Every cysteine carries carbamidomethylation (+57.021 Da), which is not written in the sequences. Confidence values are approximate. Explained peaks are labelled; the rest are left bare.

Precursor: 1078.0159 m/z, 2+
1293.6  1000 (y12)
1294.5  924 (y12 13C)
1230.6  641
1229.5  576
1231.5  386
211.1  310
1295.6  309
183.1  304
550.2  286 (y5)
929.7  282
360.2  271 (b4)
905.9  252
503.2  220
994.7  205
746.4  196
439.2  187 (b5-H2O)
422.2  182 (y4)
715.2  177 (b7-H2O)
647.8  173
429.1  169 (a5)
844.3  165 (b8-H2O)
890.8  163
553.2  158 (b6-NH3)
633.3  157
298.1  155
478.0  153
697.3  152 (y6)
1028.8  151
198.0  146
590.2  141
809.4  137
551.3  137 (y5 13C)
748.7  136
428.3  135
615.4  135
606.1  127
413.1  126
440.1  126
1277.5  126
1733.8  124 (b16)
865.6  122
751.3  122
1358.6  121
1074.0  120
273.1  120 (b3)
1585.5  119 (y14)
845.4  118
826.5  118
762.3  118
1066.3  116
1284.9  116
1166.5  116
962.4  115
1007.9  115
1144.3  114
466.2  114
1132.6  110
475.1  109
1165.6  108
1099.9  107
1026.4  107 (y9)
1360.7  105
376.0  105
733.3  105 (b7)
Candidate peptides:
- SGQSPIYEPGLSELM[Oxidation]QSSTK | fairly high
Chemical formula: C91H147N23O35S | Error: +1.0 ppm | Share of listed intensity explained: 35% | Cleavages seen: 9 of 19 | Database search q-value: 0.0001 | Protein match: UDP-glucose 6-dehydrogenase (Tery_2477, Q111Y8) | Residues: 57-76 | Organism: Trichodesmium erythraeum | Measured neutral mass: 2154.017 Da

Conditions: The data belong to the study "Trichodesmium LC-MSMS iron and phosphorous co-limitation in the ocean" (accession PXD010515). Source organism: Trichodesmium erythraeum IMS101. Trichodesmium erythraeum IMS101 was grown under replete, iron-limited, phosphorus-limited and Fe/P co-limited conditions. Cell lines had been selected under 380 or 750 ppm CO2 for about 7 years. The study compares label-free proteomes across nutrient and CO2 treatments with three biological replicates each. Proteins extracted, embedded in polyacrylamide tube gel, reduced, alkylated, trypsin digested, peptides extracted; label-free LC-MS/MS on Orbitrap Fusion. Sample details: strain: IMS101. Peptides were generated by digestion with trypsin. Data were collected on Orbitrap Fusion. Fragments were measured at unit resolution, so match them within 0.5 m/z.